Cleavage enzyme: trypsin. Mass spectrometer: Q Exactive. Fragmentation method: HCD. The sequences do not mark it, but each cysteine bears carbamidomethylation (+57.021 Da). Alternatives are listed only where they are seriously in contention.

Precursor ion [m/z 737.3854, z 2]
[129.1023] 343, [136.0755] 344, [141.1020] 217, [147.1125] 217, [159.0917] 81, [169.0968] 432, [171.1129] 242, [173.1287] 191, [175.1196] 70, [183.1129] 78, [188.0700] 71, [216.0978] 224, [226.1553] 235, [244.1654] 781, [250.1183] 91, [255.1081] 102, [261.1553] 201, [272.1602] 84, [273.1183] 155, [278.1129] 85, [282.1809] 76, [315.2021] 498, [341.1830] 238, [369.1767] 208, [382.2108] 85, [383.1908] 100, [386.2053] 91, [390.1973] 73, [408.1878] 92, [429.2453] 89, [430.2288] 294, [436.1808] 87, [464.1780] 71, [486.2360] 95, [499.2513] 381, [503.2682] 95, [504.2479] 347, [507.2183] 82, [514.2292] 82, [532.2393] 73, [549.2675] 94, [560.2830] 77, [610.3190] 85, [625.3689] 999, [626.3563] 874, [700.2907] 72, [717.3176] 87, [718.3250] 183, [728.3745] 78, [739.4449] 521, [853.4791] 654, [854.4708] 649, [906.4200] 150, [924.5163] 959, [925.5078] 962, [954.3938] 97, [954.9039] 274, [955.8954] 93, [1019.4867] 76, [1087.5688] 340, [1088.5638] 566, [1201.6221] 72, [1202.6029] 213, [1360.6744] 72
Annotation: 129.1023 y1-H2O, 136.0755 immonium Y, 141.1020 AP-CO internal, 147.1125 y1, 169.0968 AP internal, 171.1129 b2, 216.0978 TN internal, 226.1553 y2-H2O, 244.1654 y2, 250.1183 NY-CO internal, 255.1081 GTN-H2O internal, 272.1602 b3, 273.1183 GTN internal, 278.1129 NY internal, 315.2021 y3, 369.1767 b4-NH3, 383.1908 PVN[Deamidated]A internal, 386.2053 b4, 430.2288 y4, 436.1808 GTNY internal, 464.1780 NYAD internal, 532.2393 b5-NH3, 549.2675 b5, 626.3563 y6, 717.3176 b7-H2O, 728.3745 p-H2O++, 739.4449 y7, 854.4708 y8, 925.5078 y9, 1088.5638 y10, 1202.6029 y11, 1360.6744 y13
Interpretation: IGTNYADLPVN[Deamidated]APK
Certainty: near certain, 98%
PTMs: deamidation on N11
Theoretical neutral mass: 1472.7511 Da
Cleavages seen: 12 of 13
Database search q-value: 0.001
Measured neutral mass: 1472.756 Da
Residues whose order the peaks leave open: P9-V10